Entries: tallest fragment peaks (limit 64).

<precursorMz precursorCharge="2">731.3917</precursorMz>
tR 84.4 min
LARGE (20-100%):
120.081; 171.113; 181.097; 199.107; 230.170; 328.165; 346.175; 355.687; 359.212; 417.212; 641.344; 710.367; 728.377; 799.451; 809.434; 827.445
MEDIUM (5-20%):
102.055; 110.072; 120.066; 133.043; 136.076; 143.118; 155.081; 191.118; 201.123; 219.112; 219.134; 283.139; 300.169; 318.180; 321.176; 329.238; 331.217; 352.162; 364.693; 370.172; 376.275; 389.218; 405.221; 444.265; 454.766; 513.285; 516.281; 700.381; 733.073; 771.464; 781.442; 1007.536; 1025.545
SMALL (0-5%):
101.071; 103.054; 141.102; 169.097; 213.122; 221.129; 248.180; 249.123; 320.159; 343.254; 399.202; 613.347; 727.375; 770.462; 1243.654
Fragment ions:
120.066  y1
219.134  y2
359.212  b1
513.285  b3
641.344  b4
728.377  b5
827.445  b6
1025.545  b8
1243.654  b10
102.055  y1-H2O
201.123  y2-H2O
710.367  b5-H2O
809.434  b6-H2O
1007.536  b8-H2O
331.217  a1
613.347  a4
700.381  a5
799.451  a6
143.118  internal AV-CO
155.081  internal PG
171.113  internal AV
181.097  internal PT-H2O
191.118  internal FA-CO
199.107  internal PT
219.112  internal FA
221.129  internal TF-CO
249.123  internal TF
283.139  internal PGQ
318.180  internal FAV
320.159  internal TFA
328.165  internal PTF-H2O
346.175  internal PTF
370.172  internal PGQS
417.212  internal PTFA
516.281  internal PTFAV
101.071  imm(Q)
120.081  imm(F)
230.170  whole tag
Suggested sequence: [+229.1629]-EPGQSVPTFAVT - firm
Modified residues: a TMT 6/10/11-plex tag on the N-terminus
Formula: C63[13C]4H105N14[15N]O21
Calculated mass: 1460.7714 Da
Explained intensity: 81%
Backbone bonds with an ion: 8 of 11
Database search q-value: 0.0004
Precursor neutral mass: 1460.769 Da
Termini: one end was not made by the enzyme
Order taken from the database: P2-G3, P7-T8, F9-A10

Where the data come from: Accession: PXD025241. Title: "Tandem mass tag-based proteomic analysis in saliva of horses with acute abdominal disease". The sample under study is from Equus caballus. Recorded for this sample: material: saliva; mixed conditions: acute abdominal disease and healthy horses with pooled internal standard. The protease here was trypsin. The instrument was Q Exactive Plus.